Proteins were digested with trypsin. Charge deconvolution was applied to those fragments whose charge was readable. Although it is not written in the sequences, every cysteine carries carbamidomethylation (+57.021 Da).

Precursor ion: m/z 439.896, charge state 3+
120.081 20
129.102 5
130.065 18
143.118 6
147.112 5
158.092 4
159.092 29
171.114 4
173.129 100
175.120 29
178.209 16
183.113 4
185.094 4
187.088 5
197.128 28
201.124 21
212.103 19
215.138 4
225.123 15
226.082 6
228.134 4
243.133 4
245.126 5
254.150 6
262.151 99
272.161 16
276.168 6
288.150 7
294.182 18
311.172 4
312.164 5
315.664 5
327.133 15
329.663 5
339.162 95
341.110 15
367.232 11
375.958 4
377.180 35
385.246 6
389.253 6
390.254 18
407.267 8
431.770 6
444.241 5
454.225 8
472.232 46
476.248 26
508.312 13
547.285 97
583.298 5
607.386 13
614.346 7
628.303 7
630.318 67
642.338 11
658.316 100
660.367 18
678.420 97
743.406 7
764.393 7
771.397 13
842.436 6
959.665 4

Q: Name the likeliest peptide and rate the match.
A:
#1 RMPSWLAVDSR - 0.99

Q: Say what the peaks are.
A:
int. AV-CO: 143.118
y1-NH3: 158.092
imm W: 159.092
int. AV: 171.114
y1: 175.120
int. PS: 185.094
y2-NH3: 245.126
y2: 262.151
b2: 288.150
b5²⁺: 329.663
y3: 377.180
a4: 444.241
b4-H2O: 454.225
b4: 472.232
y4: 476.248
y5: 547.285
a5: 630.318
b5: 658.316
y6: 660.367
a6: 743.406
b6: 771.397
b7: 842.436

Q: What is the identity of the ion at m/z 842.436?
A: The ion observed at m/z 842.436 is b7. It represents the first 7 residues (RMPSWLA), charge 1+.

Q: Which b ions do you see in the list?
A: b2, b4, b5, b6 and b7.